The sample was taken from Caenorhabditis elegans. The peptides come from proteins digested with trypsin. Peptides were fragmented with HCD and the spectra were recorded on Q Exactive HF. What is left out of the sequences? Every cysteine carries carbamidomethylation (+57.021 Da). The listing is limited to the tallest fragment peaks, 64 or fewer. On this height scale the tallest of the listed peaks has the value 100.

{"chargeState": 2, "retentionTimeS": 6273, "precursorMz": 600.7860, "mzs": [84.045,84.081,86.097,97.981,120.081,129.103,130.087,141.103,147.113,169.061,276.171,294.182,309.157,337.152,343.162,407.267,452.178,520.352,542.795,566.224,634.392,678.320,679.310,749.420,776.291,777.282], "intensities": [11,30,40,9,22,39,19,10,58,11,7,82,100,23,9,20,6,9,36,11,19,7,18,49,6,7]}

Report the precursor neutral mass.
1199.557 Da, where the mass equals 2 times (m/z − 1.00728).

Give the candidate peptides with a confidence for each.
1. QGS[Phospho]VDNLIFK	0.99

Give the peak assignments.
immonium Q-NH3 (84.045) | immonium K-NH3 (84.081) | immonium L/I (86.097) | immonium F (120.081) | y1-H2O (129.103) | y1-NH3 (130.087) | y1 (147.113) | b2-NH3 (169.061) | y2-H2O (276.171) | y2 (294.182) | internal DNL (343.162) | y3 (407.267) | y4 (520.352) | y5 (634.392) | y6 (749.420) | b7-NH3 (777.282)

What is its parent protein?
Isoform c of Probable 3',5'-cyclic phosphodiesterase pde-3 (pde-3, Q8I0P7-4), residues 46 to 55.

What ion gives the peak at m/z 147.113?
It is y1 at m/z 147.113: the last residue (K), charge 1+.

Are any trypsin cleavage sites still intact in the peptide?
No, none.

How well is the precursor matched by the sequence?
Theoretical m/z 600.7867; mass error -1.1 ppm.